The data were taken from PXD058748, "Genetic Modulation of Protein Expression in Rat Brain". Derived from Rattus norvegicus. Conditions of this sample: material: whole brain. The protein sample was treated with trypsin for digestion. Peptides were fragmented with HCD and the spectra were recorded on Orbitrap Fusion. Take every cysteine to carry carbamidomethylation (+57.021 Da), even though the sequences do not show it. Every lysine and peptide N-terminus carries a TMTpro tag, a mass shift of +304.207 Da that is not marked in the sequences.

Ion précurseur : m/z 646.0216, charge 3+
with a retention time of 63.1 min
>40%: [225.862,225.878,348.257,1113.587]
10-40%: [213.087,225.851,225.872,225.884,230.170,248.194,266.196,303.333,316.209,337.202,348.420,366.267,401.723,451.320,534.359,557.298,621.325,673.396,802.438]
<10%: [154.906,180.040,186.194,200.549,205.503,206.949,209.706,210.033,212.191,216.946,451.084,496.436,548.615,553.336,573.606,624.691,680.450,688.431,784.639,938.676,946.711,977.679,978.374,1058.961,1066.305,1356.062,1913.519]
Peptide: RPDEVPDAGPM[Oxidation]K
Reliability: strong
Modified residues: oxidation on M11 | Formula: C71[13C]14H140N18[15N]4O26S | Calculated mass: 1935.0381 Da | Share of listed intensity explained: 23% | Cleavages seen: 5 of 11 | Protein: Neuroplastin (Nptn, P97546) | Taxon: Rattus norvegicus
Labelled peaks:
- 1113.59: b7
- 557.30: b7++
- 337.20: b3++
- 534.36: y2-CH4SO
- 673.40: b3
- 401.72: b4++
- 621.33: b9++
- 802.44: b4
- 451.32: y1
- 624.69: p-CH4SO+++
- 688.43: y4-CH4SO